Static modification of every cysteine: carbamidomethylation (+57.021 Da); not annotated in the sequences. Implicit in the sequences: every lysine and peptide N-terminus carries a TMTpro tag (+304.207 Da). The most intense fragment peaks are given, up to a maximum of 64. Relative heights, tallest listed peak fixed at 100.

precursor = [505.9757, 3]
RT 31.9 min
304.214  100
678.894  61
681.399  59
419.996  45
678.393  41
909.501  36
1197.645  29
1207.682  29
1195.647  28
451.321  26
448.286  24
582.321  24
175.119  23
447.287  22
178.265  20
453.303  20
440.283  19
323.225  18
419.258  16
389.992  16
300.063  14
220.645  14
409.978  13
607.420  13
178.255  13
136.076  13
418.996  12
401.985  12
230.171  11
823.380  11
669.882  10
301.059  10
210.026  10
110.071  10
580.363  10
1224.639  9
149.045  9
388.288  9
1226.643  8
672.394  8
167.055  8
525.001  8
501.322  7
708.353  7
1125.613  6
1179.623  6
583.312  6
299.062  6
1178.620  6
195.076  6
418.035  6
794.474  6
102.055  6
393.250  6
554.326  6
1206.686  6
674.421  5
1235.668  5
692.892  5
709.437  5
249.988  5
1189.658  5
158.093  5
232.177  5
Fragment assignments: {"175.119": "y(1)", "607.420": "y(2)", "304.214": "y(2)^2", "419.258": "b(1)", "582.321": "b(2)", "794.474": "b(4)", "909.501": "b(5)", "158.093": "y(1)-NH3", "554.326": "a(2)", "136.076": "imm(Y)"}
ID: NYVIDKR
Reliability: secure, 99%
Other candidates: none close
PTMs: only the fixed ones
Molecular formula: C56[13C]14H116N14[15N]4O18
Theoretical neutral mass: 1514.9066 Da
Precursor error: -0.9 ppm
Intensity explained: 24%
Bond coverage: 5 of 6
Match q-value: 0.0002
Source protein: Titin (Ttn, A2ASS6)
Organism: Mus musculus

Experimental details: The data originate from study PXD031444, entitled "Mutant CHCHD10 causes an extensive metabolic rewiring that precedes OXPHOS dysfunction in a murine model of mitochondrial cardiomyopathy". The sample was taken from Mus musculus. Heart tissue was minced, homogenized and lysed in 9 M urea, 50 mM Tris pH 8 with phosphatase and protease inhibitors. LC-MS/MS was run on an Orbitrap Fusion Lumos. Recorded for this sample: material: heart. Cleaved with trypsin. Fragmentation by HCD; spectra measured on Orbitrap Fusion Lumos.